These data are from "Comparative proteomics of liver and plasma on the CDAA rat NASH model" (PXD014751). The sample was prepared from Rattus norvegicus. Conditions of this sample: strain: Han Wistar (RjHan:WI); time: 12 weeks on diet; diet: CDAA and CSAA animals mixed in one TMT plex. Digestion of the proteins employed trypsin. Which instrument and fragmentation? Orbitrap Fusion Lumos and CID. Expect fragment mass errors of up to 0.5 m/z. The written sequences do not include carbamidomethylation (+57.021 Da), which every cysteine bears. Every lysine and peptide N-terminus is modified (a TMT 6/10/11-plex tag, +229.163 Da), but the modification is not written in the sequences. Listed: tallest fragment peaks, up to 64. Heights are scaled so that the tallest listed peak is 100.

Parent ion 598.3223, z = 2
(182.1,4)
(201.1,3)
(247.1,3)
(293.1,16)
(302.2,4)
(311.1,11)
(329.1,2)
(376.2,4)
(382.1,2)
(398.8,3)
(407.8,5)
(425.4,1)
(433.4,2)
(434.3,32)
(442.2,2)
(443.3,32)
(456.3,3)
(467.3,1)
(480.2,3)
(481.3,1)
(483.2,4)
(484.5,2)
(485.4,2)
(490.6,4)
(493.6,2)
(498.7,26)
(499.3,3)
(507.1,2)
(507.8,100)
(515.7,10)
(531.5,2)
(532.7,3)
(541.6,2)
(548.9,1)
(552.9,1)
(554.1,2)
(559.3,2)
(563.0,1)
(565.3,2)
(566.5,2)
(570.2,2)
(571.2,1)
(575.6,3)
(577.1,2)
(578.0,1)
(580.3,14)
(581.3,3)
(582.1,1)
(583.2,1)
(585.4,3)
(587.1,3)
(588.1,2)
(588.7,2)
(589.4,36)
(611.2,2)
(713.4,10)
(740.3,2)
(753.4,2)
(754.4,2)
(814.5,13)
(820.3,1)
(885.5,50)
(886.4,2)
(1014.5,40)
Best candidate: LIEQTAEY, almost certain
PTMs: only the fixed ones
Error: -2.9 ppm
Share of listed intensity explained: 39%
Cleavages seen: 6 of 7
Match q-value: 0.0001
Order not fixed by the main ion series: L1-I2
Marked peaks: 182.1 is y1+; 311.1 is y2+; 382.1 is y3+; 483.2 is y4+; 456.3 is b2+; 585.4 is b3+; 713.4 is b4+; 814.5 is b5+; 885.5 is b6+; 1014.5 is b7+; 293.1 is y2-H2O+; 589.4 is precursor-H2O++; 886.4 is b6+ M+1